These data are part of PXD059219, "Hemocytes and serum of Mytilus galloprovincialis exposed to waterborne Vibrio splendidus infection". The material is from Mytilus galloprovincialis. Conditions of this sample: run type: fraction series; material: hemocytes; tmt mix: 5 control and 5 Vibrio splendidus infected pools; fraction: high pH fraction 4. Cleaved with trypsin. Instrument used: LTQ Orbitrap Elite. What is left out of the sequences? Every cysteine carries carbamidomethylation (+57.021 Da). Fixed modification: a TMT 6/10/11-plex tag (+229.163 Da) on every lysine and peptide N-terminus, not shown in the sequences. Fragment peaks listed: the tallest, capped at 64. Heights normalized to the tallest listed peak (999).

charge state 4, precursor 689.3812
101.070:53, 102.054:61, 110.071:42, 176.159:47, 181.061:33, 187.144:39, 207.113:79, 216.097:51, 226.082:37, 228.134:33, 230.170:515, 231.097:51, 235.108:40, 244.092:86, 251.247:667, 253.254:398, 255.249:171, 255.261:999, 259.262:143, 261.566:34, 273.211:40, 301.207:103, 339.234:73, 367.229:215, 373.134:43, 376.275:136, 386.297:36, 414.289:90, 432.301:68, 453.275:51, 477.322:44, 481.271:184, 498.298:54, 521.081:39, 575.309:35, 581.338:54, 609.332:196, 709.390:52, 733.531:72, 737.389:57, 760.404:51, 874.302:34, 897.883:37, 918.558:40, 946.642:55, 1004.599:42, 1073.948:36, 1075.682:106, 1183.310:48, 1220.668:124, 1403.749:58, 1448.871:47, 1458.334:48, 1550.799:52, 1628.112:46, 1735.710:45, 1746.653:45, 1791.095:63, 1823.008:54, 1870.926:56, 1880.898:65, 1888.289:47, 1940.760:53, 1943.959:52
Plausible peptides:
#1 HNQQNETLNEELENVKK [very strong]
PTMs: only the fixed ones
Chemical formula: C109[13C]12H199N30[15N]3O39
Share of listed intensity explained: 29%
Bond coverage: 8 of 16
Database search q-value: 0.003
From protein: Myosin heavy chain (MGAL_10B062845, A0A8B6EPW8)
Position in protein: 726-742
Organism: Mytilus galloprovincialis
Order taken from the database: N5-L12, N14-V15
Fragment annotation:
| m/z | ion |
|---|---|
| 376.275 | y(1)+ |
| 733.531 | y(2)+ |
| 946.642 | y(4)+ |
| 1075.682 | y(5)+ |
| 367.229 | b(1)+ |
| 481.271 | b(2)+ |
| 609.332 | b(3)+ |
| 737.389 | b(4)+ |
| 339.234 | a(1)+ |
| 453.275 | a(2)+ |
| 581.338 | a(3)+ |
| 709.390 | a(4)+ |
| 101.070 | imm Q |
| 102.054 | imm E |
| 110.071 | imm H |
| 230.170 | whole tag |